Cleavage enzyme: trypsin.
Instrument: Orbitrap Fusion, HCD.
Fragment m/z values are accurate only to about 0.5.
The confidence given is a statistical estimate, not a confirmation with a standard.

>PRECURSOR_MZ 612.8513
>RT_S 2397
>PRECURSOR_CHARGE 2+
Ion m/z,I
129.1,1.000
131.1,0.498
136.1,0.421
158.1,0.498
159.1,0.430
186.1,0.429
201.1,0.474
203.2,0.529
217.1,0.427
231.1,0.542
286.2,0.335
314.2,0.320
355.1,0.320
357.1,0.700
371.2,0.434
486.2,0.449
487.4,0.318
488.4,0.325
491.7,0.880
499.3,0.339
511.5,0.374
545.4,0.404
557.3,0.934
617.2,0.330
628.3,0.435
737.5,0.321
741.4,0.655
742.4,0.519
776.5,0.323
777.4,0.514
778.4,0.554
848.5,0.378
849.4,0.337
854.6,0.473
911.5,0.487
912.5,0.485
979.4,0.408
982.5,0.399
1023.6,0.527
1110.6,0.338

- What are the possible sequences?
  NAQGIIAPIEAK
Conf.: confident

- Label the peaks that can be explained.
  129.1 = y1-H2O, 158.1 = a2, 186.1 = b2, 286.2 = a3, 314.2 = b3, 371.2 = b4 or y7^2+, 557.3 = y5, 628.3 = y6, 741.4 = y7, 854.6 = y8, 911.5 = y9, 1110.6 = y11

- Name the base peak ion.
  The peak at m/z 129.1 belongs to y1-H2O, i.e. the last residue (K), charge 1+ after loss of water.

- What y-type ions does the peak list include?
  y5, y6, y7, y8, y9 and y11.

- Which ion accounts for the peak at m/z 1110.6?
  The signal at m/z 1110.6 corresponds to y11, namely the last 11 residues (AQGIIAPIEAK), charge 1+.